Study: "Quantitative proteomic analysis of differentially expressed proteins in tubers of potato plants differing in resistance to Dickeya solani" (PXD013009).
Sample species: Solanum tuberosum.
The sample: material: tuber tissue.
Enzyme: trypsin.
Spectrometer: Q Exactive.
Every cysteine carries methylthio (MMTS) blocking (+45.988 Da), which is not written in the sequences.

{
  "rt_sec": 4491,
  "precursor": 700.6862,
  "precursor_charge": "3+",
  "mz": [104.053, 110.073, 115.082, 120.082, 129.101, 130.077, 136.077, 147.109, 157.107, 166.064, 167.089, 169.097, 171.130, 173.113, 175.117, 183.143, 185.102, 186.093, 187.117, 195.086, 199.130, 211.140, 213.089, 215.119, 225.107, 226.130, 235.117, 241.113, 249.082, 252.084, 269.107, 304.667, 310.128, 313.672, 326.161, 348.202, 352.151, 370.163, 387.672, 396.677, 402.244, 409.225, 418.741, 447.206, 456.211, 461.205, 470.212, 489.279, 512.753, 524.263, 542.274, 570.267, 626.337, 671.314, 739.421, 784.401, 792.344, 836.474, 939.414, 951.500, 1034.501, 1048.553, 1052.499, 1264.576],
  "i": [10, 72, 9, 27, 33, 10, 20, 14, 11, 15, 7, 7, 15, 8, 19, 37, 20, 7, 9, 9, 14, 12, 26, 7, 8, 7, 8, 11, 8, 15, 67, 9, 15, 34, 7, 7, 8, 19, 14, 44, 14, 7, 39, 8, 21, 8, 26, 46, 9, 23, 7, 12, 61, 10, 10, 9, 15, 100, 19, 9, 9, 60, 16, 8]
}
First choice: MHTLGHDFIPDPIHSGGLR
Est. probability: 99%
Lower-ranked matches: none close
Mods: none | Molecular formula: C93H142N28O26S | Theoretical neutral mass: 2099.0371 Da | Stretches of unproven order: M1-H2, T3-D7, G16-L18
Annotation: 104.053 = imm. M | 110.073 = imm. H | 120.082 = imm. F | 157.107 = y_1-H2O+ | 175.117 = y_1+ | 195.086 = int GH | 241.113 = a_2+ | 269.107 = b_2+ | 304.667 = y_6-H2O++ | 313.672 = y_6++ | 348.202 = int PIH | 387.672 = b_7-H2O++ | 396.677 = b_7++ | 402.244 = y_4+ | 418.741 = y_8++ | 461.205 = b_8-H2O++ | 470.212 = b_8++ | 489.279 = y_5+ | 626.337 = y_6+ | 739.421 = y_7+ | 792.344 = b_7+ | 836.474 = y_8+ | 939.414 = b_8+ | 951.500 = y_9+ | 1048.553 = y_10+ | 1052.499 = b_9+ | 1264.576 = b_11+